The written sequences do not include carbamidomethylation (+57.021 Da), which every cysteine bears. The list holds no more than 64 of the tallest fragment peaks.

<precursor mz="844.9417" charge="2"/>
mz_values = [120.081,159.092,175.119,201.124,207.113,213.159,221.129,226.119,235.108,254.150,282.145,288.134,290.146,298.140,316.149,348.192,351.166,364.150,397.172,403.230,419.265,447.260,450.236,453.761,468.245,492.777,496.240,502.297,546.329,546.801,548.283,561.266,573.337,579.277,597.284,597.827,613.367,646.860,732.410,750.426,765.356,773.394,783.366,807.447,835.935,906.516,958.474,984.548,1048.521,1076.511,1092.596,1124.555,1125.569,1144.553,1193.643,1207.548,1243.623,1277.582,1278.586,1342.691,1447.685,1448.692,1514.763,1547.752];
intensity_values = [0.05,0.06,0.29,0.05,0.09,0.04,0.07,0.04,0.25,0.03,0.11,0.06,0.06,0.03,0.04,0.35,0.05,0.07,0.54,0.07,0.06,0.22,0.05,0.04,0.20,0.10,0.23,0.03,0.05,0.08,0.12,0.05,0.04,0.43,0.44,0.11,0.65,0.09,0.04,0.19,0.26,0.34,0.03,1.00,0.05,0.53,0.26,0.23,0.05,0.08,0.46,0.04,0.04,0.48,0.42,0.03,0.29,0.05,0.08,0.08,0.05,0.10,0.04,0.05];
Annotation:
175.119: y1
290.146: y2
403.230: y3
613.367: y5
750.426: y6
807.447: y7
906.516: y8
453.761: y8^2
1092.596: y9
546.801: y9^2
1193.643: y10
646.860: y11^2
282.145: b3
397.172: b4
496.240: b5
597.284: b6
783.366: b7
1076.511: b10
1514.763: b14
732.410: y6-18
579.277: b6-18
765.356: b7-18
254.150: a3
468.245: a5
1048.521: a10
835.935: prec-18^2
201.124: int VT
288.134: int TW
298.140: int DVT-18
316.149: int DVT
159.092: immonium W
Top candidate: [Gln->pyro-Glu]-QGLDVTWVGHPLLDR (99%)
Modifications: cyclisation to pyroglutamate on the N-terminus
Molecular formula: C77H117N21O22
Precursor mass error: +0.4 ppm
Taxon: Synechocystis sp.
Observed mass: 1687.869 Da

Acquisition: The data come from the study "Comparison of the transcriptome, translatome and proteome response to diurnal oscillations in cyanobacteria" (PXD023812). Species of origin: Synechocystis sp. PCC 6803 substr. GT-I. Sample details: strain: PCC 6803 substrain GT-I; material: cells; medium: BG-11; setting: turbidostat photobioreactor, artificial day-night light regime, 7% CO2. The proteins underwent trypsin digestion. The mass spectrometer used was Q Exactive HF, with HCD as the fragmentation method.